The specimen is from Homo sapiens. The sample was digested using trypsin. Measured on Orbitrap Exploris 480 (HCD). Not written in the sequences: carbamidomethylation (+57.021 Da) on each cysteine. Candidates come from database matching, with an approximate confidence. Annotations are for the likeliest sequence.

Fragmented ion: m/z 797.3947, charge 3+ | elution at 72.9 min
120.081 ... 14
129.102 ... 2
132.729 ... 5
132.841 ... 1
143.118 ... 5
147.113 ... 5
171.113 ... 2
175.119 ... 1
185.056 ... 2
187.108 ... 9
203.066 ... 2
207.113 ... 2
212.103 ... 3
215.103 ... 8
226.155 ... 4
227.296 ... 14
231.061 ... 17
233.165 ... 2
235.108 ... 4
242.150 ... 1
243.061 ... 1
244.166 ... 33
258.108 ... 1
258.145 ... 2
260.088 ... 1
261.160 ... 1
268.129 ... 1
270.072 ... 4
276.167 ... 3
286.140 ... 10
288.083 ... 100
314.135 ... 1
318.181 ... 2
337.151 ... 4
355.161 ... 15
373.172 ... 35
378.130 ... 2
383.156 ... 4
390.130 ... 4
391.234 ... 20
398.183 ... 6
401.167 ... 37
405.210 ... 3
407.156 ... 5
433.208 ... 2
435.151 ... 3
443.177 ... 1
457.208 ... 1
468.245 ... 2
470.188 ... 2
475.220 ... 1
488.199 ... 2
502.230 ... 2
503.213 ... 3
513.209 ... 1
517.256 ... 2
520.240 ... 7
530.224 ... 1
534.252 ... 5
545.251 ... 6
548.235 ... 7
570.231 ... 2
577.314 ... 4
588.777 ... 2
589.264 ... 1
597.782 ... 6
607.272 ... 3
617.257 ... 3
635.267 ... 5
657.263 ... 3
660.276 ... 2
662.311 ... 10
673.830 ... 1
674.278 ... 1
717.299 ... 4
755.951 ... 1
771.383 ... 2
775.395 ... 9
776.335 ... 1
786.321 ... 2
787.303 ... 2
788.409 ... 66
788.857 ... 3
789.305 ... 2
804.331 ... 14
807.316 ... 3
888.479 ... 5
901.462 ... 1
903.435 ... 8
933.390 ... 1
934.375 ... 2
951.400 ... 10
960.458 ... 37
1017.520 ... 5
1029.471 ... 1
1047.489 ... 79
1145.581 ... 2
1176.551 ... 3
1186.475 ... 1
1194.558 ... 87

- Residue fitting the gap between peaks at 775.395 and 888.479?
  That is a gap of 113.084, so it matches leucine or isoleucine (L/I) (residue mass 113.084).

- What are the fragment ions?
  - 175.119: y1
- 276.167: y2
- 405.210: y3
- 534.252: y4
- 662.311: y5
- 775.395: y6
- 888.479: y7
- 1017.520: y8
- 1145.581: y9
- 215.103: b2
- 286.140: b3
- 373.172: b4
- 901.462: b9
- 268.129: b3-H2O
- 355.161: b4-H2O
- 468.245: b5-H2O
- 187.108: a2
- 258.145: a3

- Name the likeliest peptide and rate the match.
  DVASLSSQLQDTQELLQEETR
Confidence: 99%

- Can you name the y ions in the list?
  y1, y2, y3, y4, y5, y6, y7, y8 and y9.